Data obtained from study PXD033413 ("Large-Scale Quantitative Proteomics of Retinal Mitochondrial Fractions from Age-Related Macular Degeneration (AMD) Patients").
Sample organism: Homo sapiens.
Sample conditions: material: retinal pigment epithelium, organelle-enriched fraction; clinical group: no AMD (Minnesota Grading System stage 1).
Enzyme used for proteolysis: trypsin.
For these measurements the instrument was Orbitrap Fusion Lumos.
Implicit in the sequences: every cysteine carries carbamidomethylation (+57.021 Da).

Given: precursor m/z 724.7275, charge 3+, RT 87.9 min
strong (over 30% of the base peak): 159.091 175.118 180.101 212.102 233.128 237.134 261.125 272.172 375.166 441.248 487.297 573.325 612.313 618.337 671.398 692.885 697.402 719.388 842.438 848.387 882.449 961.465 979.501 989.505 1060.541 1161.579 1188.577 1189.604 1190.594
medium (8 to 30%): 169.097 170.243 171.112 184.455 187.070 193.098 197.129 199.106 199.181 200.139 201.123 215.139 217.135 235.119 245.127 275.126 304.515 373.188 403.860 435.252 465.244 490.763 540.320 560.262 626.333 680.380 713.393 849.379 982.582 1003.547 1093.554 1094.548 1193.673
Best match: GLLLHHPTLPNPYTMAVAAR
Conf.: 99%
Mods: none
Matched intensity: 31%
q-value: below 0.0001
From protein: Non-lysosomal glucosylceramidase (GBA2, Q9HCG7)
Organism: Homo sapiens
Residues whose order the peaks leave open: G1-L2, L3-H6, P7-T8, A16-A19
What each peak is: {"y7": 719.388, "y9": 979.501, "b6": 671.398, "y1": 175.118, "int(NPY)": 375.166, "y11": 1190.594, "y6": 618.337, "y5": 487.297, "y8": 882.449, "b9": 982.582, "b11": 1193.673, "y10 13C": 1094.548, "y10": 1093.554, "b10 2+": 540.320, "int(MAVA)": 373.188, "b8 2+": 435.252, "b2": 171.112}